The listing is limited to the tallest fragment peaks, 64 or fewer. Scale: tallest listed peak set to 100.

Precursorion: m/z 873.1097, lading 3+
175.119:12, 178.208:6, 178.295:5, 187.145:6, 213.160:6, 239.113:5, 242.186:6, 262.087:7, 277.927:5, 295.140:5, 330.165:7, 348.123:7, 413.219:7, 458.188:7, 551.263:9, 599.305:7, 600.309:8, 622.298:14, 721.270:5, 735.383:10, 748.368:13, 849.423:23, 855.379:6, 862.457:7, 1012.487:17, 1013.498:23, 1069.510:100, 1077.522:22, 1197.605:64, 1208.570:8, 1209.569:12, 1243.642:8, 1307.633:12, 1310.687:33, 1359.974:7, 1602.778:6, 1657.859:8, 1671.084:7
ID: KSNM[Oxidation]VTALTDMVIKGYNIASTGMR
ID confidence: 99%
Mods: oxidation on M4 | Chemical formula: C110H189N31O36S3 | Calculated monoisotopic mass: 2616.3074 Da | Matched intensity: 78% | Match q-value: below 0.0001 | Observed mass: 2616.307 Da | Order taken from the database: K1-M4, V5-A7, L8-D10, S20-M23
Interpreted peaks: y1 175.119, internal VI 213.160, b4^2 239.113, internal IK 242.186, internal NM[Oxidation] 262.087, b6-18^2 330.165, internal TDM 348.123, y5 551.263, y11^2 599.305, y6 622.298, y7 735.383, b7 748.368, y8 849.423, y9 1012.487, y10 1069.510, b10 1077.522, y11 1197.605, b11 1208.570, b11 M+1 1209.569, b12-64 1243.642, b12 1307.633, y12 1310.687

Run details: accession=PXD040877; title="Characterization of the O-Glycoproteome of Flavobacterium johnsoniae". Taxonomy: Flavobacterium johnsoniae UW101. Conditions of this sample: strain: UW101; extract: SDS-PAGE gel bands, trypsin digest. enzyme=trypsin. Instrument | Orbitrap Fusion Lumos.